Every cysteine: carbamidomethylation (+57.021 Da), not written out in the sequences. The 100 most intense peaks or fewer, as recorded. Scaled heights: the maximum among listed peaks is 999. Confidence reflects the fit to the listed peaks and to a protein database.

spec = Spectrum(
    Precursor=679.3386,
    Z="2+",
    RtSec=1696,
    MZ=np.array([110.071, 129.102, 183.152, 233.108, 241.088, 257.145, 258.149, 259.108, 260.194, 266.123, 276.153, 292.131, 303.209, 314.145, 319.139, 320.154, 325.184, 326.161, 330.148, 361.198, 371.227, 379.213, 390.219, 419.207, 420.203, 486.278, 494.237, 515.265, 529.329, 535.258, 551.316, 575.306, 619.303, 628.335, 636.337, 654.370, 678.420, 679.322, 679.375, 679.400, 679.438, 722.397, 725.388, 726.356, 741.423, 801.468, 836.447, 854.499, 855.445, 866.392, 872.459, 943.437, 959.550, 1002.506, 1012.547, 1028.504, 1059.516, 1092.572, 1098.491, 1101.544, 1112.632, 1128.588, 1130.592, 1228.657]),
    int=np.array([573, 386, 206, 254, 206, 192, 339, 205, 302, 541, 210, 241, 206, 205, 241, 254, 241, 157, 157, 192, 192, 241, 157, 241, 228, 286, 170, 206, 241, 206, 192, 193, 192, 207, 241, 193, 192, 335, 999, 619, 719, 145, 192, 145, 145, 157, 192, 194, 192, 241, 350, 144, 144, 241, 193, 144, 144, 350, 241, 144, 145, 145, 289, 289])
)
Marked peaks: 110.071 Imm-H | 266.123 b2 | 129.102 y1-H2O | 1092.572 y9 | 260.194 y2 | 1098.491 b9 | 379.213 b3 | 866.392 y7 | 535.258 y4 | 361.198 b3-H2O | 722.397 b6
Best match: HQLLTETCDLK (99%)
Modified residues: only the fixed ones | Elemental formula: C57H96N16O20S | Calculated monoisotopic mass: 1356.6708 Da | Error: -6.0 ppm | Explained intensity: 21% | Backbone bonds with an ion: 6 of 10 | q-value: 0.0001 | Measured neutral mass: 1356.663 Da | Order not shown by the fragments: H1-Q2, T5-E6, C8-D9, L10-K11

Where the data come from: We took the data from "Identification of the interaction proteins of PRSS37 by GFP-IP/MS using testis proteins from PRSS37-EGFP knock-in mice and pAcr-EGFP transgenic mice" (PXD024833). Organism: Mus musculus. Testis lysates immunoprecipitated with anti-GFP mAb magnetic beads; SDS elution, TCA precipitation, reduction/alkylation, trypsin digestion; nanoLC C18 90 min gradient on TripleTOF 5600, IDA mode. Sample conditions: material: testis; genotype: PRSS37-EGFP knock-in heterozygous; extract: anti-GFP immunoprecipitation. Digest: trypsin. Run on TripleTOF 5600.